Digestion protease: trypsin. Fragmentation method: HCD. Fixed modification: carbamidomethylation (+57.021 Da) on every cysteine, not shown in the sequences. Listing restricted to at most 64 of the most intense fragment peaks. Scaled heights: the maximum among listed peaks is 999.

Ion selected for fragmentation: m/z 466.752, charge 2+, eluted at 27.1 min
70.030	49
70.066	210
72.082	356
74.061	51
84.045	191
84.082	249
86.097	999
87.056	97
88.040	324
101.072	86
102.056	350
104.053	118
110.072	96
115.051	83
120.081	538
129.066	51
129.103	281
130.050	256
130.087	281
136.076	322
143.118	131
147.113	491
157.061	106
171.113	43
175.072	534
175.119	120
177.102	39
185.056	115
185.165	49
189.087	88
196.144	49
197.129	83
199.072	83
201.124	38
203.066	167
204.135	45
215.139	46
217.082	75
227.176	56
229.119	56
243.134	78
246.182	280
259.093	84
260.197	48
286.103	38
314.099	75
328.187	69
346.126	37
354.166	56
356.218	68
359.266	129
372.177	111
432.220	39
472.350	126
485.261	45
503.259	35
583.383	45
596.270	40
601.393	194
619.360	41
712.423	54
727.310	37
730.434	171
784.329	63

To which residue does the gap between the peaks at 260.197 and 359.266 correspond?
For a gap of 99.069, the match is valine (V), with residue mass 99.068.

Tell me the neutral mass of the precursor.
That works out to 931.489 Da: (m/z − 1.00728) × 2.

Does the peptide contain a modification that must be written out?
Nope.

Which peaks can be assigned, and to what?
72.082 → imm. V
84.045 → imm. E-H2O
84.082 → imm. K-NH3
86.097 → imm. L/I
88.040 → a1
102.056 → imm. E
129.103 → y1-H2O
130.087 → y1-NH3
147.113 → y1
175.072 → a2
185.056 → b2-H2O
189.087 → int SE-CO
199.072 → int SE-H2O
201.124 → int EV-CO
203.066 → b2
215.139 → int EI-CO
217.082 → int SE
229.119 → int EV
243.134 → int EI
260.197 → y2
314.099 → b3-H2O
354.166 → int EIE-H2O
359.266 → y3
372.177 → int EIE
583.383 → y5-H2O
601.393 → y5
712.423 → y6-H2O
730.434 → y6

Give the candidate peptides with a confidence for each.
* DSEIEVIK, 90%
* DSEEIVIK, 10%
The order of two neighbouring residues is in doubt.

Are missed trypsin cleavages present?
No, none.

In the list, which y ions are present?
y1, y2, y3, y5 and y6.

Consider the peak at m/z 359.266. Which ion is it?
That peak, m/z 359.266, is y3: the last 3 residues (VIK), charge 1+.